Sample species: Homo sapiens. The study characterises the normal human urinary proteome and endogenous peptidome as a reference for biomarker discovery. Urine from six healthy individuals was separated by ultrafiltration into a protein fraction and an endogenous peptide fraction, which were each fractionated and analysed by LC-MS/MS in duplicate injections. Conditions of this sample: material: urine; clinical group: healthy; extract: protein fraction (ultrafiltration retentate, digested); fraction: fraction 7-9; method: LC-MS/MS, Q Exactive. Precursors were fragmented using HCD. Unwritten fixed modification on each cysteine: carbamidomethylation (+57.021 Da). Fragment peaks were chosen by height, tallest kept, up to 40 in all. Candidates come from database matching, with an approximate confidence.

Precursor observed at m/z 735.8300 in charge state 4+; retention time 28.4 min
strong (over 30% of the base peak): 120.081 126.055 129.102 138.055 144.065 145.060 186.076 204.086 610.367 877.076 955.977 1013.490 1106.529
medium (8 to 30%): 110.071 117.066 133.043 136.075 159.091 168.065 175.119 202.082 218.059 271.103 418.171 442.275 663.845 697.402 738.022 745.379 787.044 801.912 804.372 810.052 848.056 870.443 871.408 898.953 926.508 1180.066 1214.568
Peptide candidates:
1. YGSGGCFWDNGHLYREDQTSPAPGLR [99%]
Monoisotopic mass: 2939.3045 Da
Share of listed intensity explained: 41%
Organism: Homo sapiens
Neutral mass: 2939.291 Da
Residues the ladder does not order: Y1-C6, R15-D17, Q18-T19, P21-A22, P23-L25
Labelled peaks: 110.071 (immonium H), 120.081 (immonium F), 133.043 (immonium C(cam)), 136.075 (immonium Y), 159.091 (immonium W), 175.119 (y1), 202.082 (int GSG), 442.275 (y4), 610.367 (y6), 663.845 (y12 2+), 697.402 (y7), 738.022 (y19 3+), 745.379 (y13 2+), 787.044 (y20 3+), 801.912 (y14 2+), 870.443 (y15 2+), 898.953 (y16 2+), 926.508 (y9), 955.977 (y17 2+), 1013.490 (y18 2+), 1106.529 (y19 2+), 1180.066 (y20 2+)